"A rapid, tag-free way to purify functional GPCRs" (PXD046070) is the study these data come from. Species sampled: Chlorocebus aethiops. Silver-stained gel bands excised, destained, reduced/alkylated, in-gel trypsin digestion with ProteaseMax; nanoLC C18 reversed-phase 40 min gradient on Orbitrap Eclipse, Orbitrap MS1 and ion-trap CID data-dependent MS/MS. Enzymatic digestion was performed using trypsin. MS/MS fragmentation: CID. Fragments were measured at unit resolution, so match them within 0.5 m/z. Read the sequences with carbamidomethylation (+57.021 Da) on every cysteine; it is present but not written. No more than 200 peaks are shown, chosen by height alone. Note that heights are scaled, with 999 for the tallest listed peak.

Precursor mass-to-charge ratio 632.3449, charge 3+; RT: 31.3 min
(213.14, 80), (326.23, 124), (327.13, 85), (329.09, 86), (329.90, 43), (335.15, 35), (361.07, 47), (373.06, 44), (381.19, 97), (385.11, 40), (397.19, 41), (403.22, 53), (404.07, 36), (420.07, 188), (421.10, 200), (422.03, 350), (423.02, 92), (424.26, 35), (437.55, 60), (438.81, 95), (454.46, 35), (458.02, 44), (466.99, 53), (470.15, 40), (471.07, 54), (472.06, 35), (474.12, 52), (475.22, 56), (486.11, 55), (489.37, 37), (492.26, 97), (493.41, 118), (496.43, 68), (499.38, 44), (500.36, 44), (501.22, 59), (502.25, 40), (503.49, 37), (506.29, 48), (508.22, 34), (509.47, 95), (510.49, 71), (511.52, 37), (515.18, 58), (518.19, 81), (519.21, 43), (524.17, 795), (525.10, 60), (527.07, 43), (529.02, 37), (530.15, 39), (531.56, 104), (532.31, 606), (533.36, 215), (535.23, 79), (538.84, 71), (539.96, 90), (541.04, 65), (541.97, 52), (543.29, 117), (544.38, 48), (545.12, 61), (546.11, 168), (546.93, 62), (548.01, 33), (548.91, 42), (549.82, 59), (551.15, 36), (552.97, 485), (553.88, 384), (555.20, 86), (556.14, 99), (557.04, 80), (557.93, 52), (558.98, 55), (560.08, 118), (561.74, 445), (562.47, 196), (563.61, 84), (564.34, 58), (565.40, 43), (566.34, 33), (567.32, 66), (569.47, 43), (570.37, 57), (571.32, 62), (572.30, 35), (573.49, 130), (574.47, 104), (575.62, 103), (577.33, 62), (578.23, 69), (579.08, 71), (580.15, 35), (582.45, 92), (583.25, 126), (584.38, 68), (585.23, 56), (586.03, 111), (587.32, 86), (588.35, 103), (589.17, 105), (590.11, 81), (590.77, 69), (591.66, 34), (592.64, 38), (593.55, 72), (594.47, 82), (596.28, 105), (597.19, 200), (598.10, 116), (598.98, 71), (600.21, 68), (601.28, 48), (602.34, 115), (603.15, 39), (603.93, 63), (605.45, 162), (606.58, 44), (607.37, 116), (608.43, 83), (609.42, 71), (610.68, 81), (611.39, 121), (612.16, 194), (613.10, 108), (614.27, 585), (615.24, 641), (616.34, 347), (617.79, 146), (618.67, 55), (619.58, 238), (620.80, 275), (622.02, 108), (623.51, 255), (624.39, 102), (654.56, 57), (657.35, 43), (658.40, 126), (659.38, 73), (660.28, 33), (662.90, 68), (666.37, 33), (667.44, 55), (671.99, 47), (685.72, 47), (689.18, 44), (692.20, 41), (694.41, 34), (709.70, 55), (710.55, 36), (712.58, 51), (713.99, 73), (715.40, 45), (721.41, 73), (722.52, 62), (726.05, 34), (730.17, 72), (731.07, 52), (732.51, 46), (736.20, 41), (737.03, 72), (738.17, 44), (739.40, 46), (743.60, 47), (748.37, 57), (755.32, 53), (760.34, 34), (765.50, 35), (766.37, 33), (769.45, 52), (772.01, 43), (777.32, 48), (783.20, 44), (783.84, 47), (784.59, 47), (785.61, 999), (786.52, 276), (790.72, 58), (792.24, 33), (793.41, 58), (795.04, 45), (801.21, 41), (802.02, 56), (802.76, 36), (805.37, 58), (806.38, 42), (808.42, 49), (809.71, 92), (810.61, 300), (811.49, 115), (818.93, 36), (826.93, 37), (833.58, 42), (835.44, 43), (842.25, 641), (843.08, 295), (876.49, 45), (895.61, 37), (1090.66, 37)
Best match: VILPPEKELAM[Oxidation]PGEDLK - strong, 90%
Mods: oxidation on M11
Error: +0.4 ppm
Cleavages seen: 6 of 16
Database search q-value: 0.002
Order not fixed by the main ion series: V1-I2, P4-K7, E8-L9, P12-K17
Fragment annotation: 785.61 = y14++ | 524.17 = y14+++ | 842.25 = y15++ | 561.74 = y15+++ | 619.58 = b11++ | 546.11 = b10++ | 658.40 = y6 | 326.23 = b3 | 560.08 = y10++ | 543.29 = y5-H2O | 438.81 = y8++ | 213.14 = b2 | 805.37 = y7 | 544.38 = y5-H2O iso1 | 876.49 = y8 | 1090.66 = b10